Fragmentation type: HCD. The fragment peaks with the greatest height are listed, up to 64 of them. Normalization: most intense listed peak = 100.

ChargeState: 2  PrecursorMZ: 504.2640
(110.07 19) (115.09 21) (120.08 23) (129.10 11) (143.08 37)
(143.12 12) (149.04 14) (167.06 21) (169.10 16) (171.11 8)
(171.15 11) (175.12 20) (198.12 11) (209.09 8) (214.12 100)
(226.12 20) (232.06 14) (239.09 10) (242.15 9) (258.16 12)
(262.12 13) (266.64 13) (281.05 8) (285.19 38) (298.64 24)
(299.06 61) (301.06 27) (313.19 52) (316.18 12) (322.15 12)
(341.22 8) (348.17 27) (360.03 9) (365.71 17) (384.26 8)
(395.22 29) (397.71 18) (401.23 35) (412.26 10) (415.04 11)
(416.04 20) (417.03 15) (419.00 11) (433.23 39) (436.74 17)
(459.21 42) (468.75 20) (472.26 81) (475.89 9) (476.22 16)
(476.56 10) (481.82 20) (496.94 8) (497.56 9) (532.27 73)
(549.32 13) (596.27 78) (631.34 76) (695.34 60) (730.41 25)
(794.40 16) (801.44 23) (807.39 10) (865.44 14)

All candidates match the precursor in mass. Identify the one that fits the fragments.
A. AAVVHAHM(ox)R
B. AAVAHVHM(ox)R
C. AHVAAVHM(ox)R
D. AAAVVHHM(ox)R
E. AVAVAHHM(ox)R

The answer is AAAVVHHM(ox)R, option D. Matched b and y fragment ions: 10 for A, 12 for B, 5 for C, 17 for D and 11 for E.

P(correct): 99%
Explained peaks: 214.12 (b3); 472.26 (p-CH4SO^2+); 596.27 (y4); 631.34 (y5-CH4SO); 532.27 (y4-CH4SO); 695.34 (y5); 313.19 (b4); 459.21 (y3); 433.23 (y7^2+); 285.19 (a4); 143.08 (b2); 401.23 (y7-CH4SO^2+); 395.22 (y3-CH4SO); 348.17 (y5^2+); 730.41 (y6-CH4SO); 298.64 (y4^2+); 801.44 (y7-CH4SO); 115.09 (a2); 468.75 (y8^2+); 175.12 (y1); 110.07 (imm(H)); 397.71 (y6^2+); 365.71 (y6-CH4SO^2+); 436.74 (y8-CH4SO^2+); 794.40 (y6); 865.44 (y7); 549.32 (b6); 266.64 (y4-CH4SO^2+); 316.18 (y5-CH4SO^2+); 143.12 (internal-AV-CO); 322.15 (y2); 258.16 (y2-CH4SO); 412.26 (b5); 242.15 (internal-AAV); 171.11 (internal-AV); 341.22 (internal-AAVV); 384.26 (a5)